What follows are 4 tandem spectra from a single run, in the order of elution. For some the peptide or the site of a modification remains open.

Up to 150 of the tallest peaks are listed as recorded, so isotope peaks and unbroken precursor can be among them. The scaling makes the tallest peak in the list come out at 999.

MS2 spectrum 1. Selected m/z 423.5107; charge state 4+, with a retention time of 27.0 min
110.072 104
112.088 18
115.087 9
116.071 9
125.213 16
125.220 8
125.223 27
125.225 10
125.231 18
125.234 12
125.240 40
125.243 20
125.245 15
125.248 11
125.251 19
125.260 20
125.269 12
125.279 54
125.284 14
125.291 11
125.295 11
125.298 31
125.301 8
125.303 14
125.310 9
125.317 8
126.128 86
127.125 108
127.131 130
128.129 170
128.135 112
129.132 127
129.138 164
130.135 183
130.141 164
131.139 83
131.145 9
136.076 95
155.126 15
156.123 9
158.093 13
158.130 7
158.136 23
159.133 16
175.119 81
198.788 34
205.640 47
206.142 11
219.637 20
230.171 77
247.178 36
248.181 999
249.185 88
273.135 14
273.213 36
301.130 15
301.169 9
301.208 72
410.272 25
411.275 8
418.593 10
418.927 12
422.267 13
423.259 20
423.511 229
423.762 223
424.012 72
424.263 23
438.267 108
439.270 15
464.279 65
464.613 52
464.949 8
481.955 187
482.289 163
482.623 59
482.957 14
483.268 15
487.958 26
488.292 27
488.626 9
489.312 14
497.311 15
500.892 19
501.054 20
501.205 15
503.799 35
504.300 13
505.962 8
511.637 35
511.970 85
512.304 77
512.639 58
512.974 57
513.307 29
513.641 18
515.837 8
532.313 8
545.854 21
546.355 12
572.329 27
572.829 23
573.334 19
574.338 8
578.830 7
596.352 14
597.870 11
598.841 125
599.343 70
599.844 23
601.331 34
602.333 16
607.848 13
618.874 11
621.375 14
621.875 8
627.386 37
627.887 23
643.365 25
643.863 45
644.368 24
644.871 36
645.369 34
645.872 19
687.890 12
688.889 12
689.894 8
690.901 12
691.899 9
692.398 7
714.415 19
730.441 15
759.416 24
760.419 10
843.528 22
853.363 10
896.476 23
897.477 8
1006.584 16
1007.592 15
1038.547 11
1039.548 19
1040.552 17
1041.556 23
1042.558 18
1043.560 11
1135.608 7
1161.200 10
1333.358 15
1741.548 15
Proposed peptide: none found
Observed mass: 1690.014 Da

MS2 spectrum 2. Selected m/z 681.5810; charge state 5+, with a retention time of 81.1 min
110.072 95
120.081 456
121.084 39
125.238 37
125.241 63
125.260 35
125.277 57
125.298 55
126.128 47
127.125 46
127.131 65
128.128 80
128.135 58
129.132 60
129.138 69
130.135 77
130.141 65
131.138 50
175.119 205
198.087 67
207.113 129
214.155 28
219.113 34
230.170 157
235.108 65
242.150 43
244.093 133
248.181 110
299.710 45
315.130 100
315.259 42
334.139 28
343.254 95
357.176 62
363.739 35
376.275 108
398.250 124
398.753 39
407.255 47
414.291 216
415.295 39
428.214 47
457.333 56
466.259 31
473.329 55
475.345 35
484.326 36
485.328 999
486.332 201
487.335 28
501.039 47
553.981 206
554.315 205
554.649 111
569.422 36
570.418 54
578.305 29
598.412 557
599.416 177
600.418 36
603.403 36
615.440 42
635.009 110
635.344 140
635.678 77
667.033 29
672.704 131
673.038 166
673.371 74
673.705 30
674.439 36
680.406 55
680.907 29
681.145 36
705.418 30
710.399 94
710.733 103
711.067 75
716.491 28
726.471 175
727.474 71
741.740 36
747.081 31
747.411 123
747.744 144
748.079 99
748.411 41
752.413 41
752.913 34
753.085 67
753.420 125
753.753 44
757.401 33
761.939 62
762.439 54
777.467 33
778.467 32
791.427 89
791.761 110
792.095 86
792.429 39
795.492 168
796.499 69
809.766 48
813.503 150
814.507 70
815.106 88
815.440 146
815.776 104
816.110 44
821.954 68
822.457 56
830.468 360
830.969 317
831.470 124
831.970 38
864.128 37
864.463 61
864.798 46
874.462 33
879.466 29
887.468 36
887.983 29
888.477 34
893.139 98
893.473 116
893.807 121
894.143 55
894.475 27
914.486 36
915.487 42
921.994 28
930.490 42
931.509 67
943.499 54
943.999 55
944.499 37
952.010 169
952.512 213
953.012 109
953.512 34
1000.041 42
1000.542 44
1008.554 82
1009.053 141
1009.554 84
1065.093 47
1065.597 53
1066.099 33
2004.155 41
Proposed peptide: [+229.1629]-IAALQSFADQLIGADHYAK[+229.1629]PEIFNRR via the M+1 peak
P(correct): 0.98
Chemical formula: C149[13C]8H246N40[15N]2O42
Bonds covered: 18 of 25
Observed mass: 3402.869 Da (M+1 peak)
Residues whose order the peaks leave open: G13-A14, Y17-K19, P20-E21, I22-R25
Fragment annotation: b3 at 485.328 | b4 at 598.412 | F immonium at 120.081 | y11++ at 830.468 | y11++ iso1 at 830.969 | b2 at 414.291 | y14++ iso1 at 952.512 | y11+++ at 553.981 | y1 at 175.119 | y11+++ iso1 at 554.315 | b3 iso1 at 486.332 | b4 iso1 at 599.416 | b5 at 726.471 | y14++ at 952.010 | b6-H2O at 795.492 | y15+++ iso1 at 673.038 | tag ion at 230.170 | b6 at 813.503 | y19+++ iso1 at 815.440 | y15++ iso1 at 1009.053 | y14+++ iso1 at 635.344 | DQ internal at 244.093 | y15+++ at 672.704 | SF-CO internal at 207.113 | y10-NH3++ at 753.420 | y11++ iso2 at 831.470 | y21+++ iso2 at 893.807 | y21+++ iso1 at 893.473 | y11+++ iso2 at 554.649 | y14+++ at 635.009 | y18+++ iso1 at 791.761 | y14++ iso2 at 953.012 | y19+++ iso2 at 815.776 | y16+++ iso1 at 710.733 | ADQ internal at 315.130 | y21+++ at 893.139 | b1 at 343.254 | H immonium at 110.072 | y16+++ at 710.399 | y18+++ at 791.427 | y19+++ at 815.106 | y18+++ iso2 at 792.095 | y15++ iso2 at 1009.554 | y15++ at 1008.554 | reporter at 128.128 | y14+++ iso2 at 635.678 | reporter at 130.135 | y16+++ iso2 at 711.067 | y15+++ iso2 at 673.371 | b5 iso1 at 727.474 | b6 iso1 at 814.507 | b6-H2O iso1 at 796.499 | reporter at 129.138 | y11-NH3++ at 821.954 | y7 at 931.509 | y17+++ at 753.085 | reporter at 127.131 | reporter at 130.141 | SF internal at 235.108 | DQL internal at 357.176 | y10++ at 761.939 | y20+++ iso1 at 864.463 | reporter at 129.132 | reporter at 128.135 | a3 at 457.333 | y11-NH3++ iso1 at 822.457 | y14-NH3++ iso1 at 943.999 | y21+++ iso3 at 894.143 | a4 at 570.418 | y10++ iso1 at 762.439 | y14-NH3++ at 943.499 | y16++ iso1 at 1065.597 | reporter at 131.138 | reporter at 126.128 | ADQL internal at 428.214 | y16++ at 1065.093 | reporter at 127.125 | y20+++ iso2 at 864.798 | y15-NH3++ iso1 at 1000.542 | y19+++ iso3 at 816.110 | LQ internal at 242.150 | a1 at 315.259 | y15-NH3++ at 1000.041 | y7-NH3 iso1 at 915.487 | F immonium iso1 at 121.084 | y18+++ iso3 at 792.429 | b2 iso1 at 415.295 | y11++ iso3 at 831.970 | y20+++ at 864.128 | y14-NH3++ iso2 at 944.499 | b4 iso2 at 600.418 | y7-NH3 at 914.486 | y14++ iso3 at 953.512 | y12++ iso1 at 888.477 | FA internal at 219.113 | PEIFNR internal at 757.401 | y16++ iso2 at 1066.099 | y7++ at 466.259 | y15+++ iso3 at 673.705 | y5 at 705.418 | y12++ at 887.983 | y12-NH3++ at 879.466 | b3 iso2 at 487.335 | LQ-CO internal at 214.155 | FAD internal at 334.139

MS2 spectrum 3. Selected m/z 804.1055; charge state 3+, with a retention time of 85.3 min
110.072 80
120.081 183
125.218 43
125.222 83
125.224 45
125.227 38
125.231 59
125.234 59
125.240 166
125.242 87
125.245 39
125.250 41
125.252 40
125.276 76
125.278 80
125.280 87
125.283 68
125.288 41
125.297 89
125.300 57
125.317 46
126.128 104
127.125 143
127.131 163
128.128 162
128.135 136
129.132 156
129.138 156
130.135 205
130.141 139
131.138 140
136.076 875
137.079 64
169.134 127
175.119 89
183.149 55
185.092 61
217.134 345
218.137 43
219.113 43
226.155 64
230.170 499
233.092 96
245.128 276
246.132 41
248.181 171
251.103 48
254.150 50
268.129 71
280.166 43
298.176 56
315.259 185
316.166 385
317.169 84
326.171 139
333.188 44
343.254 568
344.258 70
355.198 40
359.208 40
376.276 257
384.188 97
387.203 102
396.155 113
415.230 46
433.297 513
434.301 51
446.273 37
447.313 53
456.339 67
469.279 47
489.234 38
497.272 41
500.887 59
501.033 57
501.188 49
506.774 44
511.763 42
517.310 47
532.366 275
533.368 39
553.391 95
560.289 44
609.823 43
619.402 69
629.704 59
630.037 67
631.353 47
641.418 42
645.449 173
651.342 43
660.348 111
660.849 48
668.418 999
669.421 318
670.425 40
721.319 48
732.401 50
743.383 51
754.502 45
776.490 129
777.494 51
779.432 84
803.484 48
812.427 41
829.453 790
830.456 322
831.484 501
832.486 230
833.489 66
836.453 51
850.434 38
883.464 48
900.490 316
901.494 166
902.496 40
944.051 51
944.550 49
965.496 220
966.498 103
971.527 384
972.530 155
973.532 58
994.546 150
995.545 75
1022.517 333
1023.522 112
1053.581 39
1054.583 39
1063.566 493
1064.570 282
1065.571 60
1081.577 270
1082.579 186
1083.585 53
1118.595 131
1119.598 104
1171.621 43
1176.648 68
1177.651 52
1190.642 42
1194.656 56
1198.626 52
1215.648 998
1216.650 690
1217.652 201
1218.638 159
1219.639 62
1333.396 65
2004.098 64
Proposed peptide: [+229.1629]-IPLDYYSIPFAAPTNALTGR via the M+1 peak
P(correct): 0.99
Chemical formula: C110[13C]4H174N25[15N]O31
Bonds covered: 17 of 19
Observed mass: 2409.295 Da (M+1 peak)
Residues whose order the peaks leave open: P2-L3, T18-G19
Fragment annotation: b4 at 668.418 | y12 at 1215.648 | Y immonium at 136.076 | y8 at 829.453 | y12 iso1 at 1216.650 | b1 at 343.254 | b5 at 831.484 | tag ion at 230.170 | b7-H2O at 1063.566 | y3-NH3 at 316.166 | y10 at 971.527 | PF-CO internal at 217.134 | y8 iso1 at 830.456 | b4 iso1 at 669.421 | y9 at 900.490 | b7-H2O iso1 at 1064.570 | PF internal at 245.128 | b7 at 1081.577 | b5 iso1 at 832.486 | reporter at 130.135 | y12 iso2 at 1217.652 | b7 iso1 at 1082.579 | a1 at 315.259 | F immonium at 120.081 | y9 iso1 at 901.494 | reporter at 127.131 | reporter at 128.128 | reporter at 129.132 | reporter at 129.138 | y10 iso1 at 972.530 | b6 at 994.546 | reporter at 127.125 | reporter at 131.138 | PLD internal at 326.171 | reporter at 130.141 | reporter at 128.135 | y11 at 1118.595 | reporter at 126.128 | y11 iso1 at 1119.598 | PFAA internal at 387.203 | APTN internal at 384.188 | YS-H2O internal at 233.092 | b3 at 553.391 | y1 at 175.119 | y3-NH3 iso1 at 317.169 | b6 iso1 at 995.545 | b1 iso1 at 344.258 | b8-H2O at 1176.648 | b5 iso2 at 833.489 | Y immonium iso1 at 137.079 | b7-H2O iso2 at 1065.571 | y10 iso2 at 973.532 | b8 at 1194.656 | SIP internal at 298.176 | b7 iso2 at 1083.585 | y12-NH3 at 1198.626 | b8-H2O iso1 at 1177.651 | y7 at 732.401 | y9-NH3 at 883.464 | a5 at 803.484 | YS internal at 251.103 | y5 at 517.310 | y6 at 631.353 | y8++ at 415.230 | y3 at 333.188 | PF-CO internal iso1 at 218.137 | FA internal at 219.113 | SIP-H2O internal at 280.166 | PF internal iso1 at 246.132 | PTNAL internal at 497.272 | y8-NH3 at 812.427 | y9 iso2 at 902.496 | b4 iso2 at 670.425 | a7 iso1 at 1054.583 | a7 at 1053.581 | PLDY internal at 489.234 | y4 at 446.273

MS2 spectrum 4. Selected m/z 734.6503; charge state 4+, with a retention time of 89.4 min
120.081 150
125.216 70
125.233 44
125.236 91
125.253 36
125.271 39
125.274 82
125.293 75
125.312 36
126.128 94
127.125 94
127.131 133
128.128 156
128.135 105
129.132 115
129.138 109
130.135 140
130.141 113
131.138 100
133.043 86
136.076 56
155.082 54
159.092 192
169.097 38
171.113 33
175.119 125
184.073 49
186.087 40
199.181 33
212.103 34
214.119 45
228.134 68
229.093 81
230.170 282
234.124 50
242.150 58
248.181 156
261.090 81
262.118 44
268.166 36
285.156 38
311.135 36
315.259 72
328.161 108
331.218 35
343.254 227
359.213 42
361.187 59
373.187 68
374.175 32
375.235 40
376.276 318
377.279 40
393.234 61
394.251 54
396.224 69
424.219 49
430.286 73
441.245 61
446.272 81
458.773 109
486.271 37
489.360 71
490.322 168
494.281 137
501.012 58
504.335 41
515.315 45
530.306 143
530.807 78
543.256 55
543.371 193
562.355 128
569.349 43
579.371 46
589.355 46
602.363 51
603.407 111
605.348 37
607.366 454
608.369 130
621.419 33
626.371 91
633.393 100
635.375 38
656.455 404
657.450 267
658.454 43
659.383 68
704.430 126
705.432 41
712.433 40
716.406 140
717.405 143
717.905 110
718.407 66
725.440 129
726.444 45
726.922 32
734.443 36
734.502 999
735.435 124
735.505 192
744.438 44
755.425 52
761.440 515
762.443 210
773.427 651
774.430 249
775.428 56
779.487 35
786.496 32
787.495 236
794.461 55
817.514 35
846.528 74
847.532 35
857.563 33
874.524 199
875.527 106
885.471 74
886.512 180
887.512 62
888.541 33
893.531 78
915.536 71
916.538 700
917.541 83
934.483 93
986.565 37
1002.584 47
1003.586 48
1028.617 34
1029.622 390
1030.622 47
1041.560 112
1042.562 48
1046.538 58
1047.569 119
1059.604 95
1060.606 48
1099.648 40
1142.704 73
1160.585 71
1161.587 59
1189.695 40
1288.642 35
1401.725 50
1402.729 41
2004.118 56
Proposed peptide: [+229.1629]-YTLPGIQGLNFVLQNC[+57.0215]LGGGGVASLR via the M+2 peak
P(correct): 0.75
Other contenders: [+229.1629]-YTLPGIQGLN[+0.9840]FVLQNC[+57.0215]LGGGGVASLR via the M+1 peak [0.15]; [+229.1629]-YTLPGIQGLNFVLQ[+0.9840]NC[+57.0215]LGGGGVASLR via the M+1 peak [0.10]
Either deamidation, or the instrument picked a heavier isotope.
Observed mass: 2934.572 Da (M+2 peak)
Fragment annotation (best match): y9 at 773.427 | b5 at 761.440 | b3 at 607.366 | tag ion at 230.170 | y9 iso1 at 774.430 | b5 iso1 at 762.443 | b6 at 874.524 | y10 at 886.512 | reporter at 128.128 | F immonium at 120.081 | y8 iso1 at 717.405 | y8 at 716.406 | reporter at 130.135 | b2 at 494.281 | reporter at 127.131 | b3 iso1 at 608.369 | y1 at 175.119 | reporter at 129.132 | reporter at 130.141 | reporter at 129.138 | b6 iso1 at 875.527 | reporter at 128.135 | reporter at 131.138 | b8 at 1059.604 | reporter at 126.128 | reporter at 127.125 | C(cam) immonium at 133.043 | y4 at 446.272 | GGGG internal at 229.093 | a6 at 846.528 | y12 at 1160.585 | PGIQ internal at 396.224 | y7 at 659.383 | LGG internal at 228.134 | y8 iso2 at 718.407 | y10 iso1 at 887.512 | b1 at 393.234 | y12 iso1 at 1161.587 | NFV internal at 361.187 | y11 at 1046.538 | y9 iso2 at 775.428 | Y immonium at 136.076 | y6 at 602.363 | y14 at 1401.725 | b8 iso1 at 1060.606 | b7 iso1 at 1003.586 | b7 at 1002.584 | a3 at 579.371 | b3-H2O at 589.355 | GGV internal at 214.119 | y14 iso1 at 1402.729 | y3 at 375.235 | GLN internal at 285.156 | LPG internal at 268.166 | a6 iso1 at 847.532 | y13 at 1288.642

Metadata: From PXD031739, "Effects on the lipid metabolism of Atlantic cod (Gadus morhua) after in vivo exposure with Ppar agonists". Source organism: Gadus morhua. Juvenile male Atlantic cod were injected with the Ppar agonists WY-14,643 or GW501516 at low and high dose, or with solvent control. Liver proteomics with TMT 10-plex labelling was used to study effects on lipid metabolism. Liver lysed in urea, trypsin digested, TMT 10-plex labelled, high-pH reversed-phase fractionated into 8 fractions, 2-hour nano-LC gradient, Q Exactive HF. The sample: material: liver. Digestion enzyme: trypsin. Fragmentation was done with HCD.